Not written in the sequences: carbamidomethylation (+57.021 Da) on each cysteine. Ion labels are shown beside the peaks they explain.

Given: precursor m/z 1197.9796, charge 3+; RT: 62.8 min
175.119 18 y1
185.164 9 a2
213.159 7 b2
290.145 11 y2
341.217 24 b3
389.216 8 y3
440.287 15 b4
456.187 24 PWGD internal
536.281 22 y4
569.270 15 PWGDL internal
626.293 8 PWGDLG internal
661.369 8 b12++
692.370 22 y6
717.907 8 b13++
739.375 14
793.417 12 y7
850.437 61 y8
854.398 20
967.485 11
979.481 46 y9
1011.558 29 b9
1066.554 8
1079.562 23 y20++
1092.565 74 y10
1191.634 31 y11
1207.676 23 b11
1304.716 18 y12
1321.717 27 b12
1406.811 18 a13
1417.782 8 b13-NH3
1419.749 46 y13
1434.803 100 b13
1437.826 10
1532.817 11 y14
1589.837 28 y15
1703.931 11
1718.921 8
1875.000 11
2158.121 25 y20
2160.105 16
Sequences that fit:
#1 VIQVVSDRNPVNLPWGDLGIDLVIEGTGVFVDR - firm, 99%
Modified residues: none | Chemical formula: C162H259N43O49 | Calculated monoisotopic mass: 3590.9097 Da | Error: +2.0 ppm | Explained intensity: 88% | Bonds covered: 21 of 32 | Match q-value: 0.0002

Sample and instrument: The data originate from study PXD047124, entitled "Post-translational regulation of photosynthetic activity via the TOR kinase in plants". The sample derives from Nicotiana benthamiana. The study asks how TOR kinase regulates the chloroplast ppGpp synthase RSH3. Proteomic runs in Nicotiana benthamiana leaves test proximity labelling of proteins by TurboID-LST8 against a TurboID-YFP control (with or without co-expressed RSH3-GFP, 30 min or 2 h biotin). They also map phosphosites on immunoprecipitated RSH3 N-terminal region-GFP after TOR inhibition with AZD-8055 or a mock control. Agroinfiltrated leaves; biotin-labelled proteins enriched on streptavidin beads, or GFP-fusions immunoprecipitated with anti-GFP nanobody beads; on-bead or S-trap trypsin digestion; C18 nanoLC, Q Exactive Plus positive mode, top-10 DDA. Recorded for this sample: material: leaf; treatment: biotin labelling; time: 30 min; extract: streptavidin enrichment of biotinylated proteins. Proteins were subjected to digestion with trypsin. Method used for fragmentation: HCD.